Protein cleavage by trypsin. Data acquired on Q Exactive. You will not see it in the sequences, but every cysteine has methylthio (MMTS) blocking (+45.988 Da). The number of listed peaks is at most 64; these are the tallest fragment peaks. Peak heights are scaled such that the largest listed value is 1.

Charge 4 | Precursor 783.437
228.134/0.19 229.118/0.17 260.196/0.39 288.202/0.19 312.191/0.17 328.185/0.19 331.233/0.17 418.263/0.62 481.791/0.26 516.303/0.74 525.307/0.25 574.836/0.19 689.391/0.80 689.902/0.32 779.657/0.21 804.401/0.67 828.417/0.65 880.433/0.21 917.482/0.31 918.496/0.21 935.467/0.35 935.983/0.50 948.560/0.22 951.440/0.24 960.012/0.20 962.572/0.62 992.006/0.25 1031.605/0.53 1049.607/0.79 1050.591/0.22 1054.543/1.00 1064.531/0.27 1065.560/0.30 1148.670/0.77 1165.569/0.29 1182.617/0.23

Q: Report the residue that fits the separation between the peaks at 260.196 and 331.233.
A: The two peaks differ by 71.037; this matches alanine (A), residue mass 71.037.

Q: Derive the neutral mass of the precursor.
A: 3129.719 Da, found by subtracting 1.00728 from the m/z and multiplying the difference by 4.

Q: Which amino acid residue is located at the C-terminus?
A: Lysine, written K.

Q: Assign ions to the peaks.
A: y2 at 260.196, y3 at 331.233, y4 at 418.263, y8 at 804.401, y9 at 917.482, y10 at 1054.543, y11 at 1182.617, y15^2 at 828.417, y17^2 at 935.467, y18^2 at 992.006, b3 at 312.191, b9 at 962.572, b9^2 at 481.791, b10 at 1049.607, b10^2 at 525.307, b11 at 1148.670, b11^2 at 574.836, y11-17 at 1165.569, y18-64^2 at 960.012, b10-18 at 1031.605, b10-18^2 at 516.303, int. LN at 228.134, int. LD at 229.118, int. VLD at 328.185

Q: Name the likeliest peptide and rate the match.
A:
1) TPLNARPIVSVLDVLM(ox)NVQHIDEAASAIK - probable

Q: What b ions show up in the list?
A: b3, b9, b10 and b11.

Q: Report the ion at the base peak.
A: That peak, m/z 1054.543, is y10: the last 10 residues (HIDEAASAIK), charge 1+.